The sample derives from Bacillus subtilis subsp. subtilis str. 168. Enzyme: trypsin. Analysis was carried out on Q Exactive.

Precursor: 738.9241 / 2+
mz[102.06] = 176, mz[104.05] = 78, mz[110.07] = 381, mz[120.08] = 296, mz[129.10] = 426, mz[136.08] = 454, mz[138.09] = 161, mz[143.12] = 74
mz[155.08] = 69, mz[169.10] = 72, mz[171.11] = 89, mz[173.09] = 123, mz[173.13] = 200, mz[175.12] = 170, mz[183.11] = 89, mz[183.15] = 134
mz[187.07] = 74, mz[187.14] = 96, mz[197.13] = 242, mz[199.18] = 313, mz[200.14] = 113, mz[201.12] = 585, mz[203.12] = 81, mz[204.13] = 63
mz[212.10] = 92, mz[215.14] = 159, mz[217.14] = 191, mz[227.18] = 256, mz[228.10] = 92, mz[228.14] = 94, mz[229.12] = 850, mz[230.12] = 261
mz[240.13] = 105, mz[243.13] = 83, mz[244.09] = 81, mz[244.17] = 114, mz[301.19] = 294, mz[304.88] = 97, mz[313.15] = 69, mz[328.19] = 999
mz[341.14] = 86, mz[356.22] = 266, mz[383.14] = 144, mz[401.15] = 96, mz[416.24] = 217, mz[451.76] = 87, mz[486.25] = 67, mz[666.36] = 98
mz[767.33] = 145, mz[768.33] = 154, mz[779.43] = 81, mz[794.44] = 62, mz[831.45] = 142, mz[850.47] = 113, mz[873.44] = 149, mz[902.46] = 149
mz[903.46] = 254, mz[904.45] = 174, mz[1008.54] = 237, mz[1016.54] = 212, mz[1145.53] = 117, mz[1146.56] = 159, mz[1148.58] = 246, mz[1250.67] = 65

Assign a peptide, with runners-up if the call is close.
ILEIGTAIGYSAIR, 99%

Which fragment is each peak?
imm. E 102.06
imm. Y 136.08
y1 175.12
a2 199.18
b2 227.18
b3 356.22
y6 666.36
y7 779.43
y8 850.47
y10 1008.54
y12 1250.67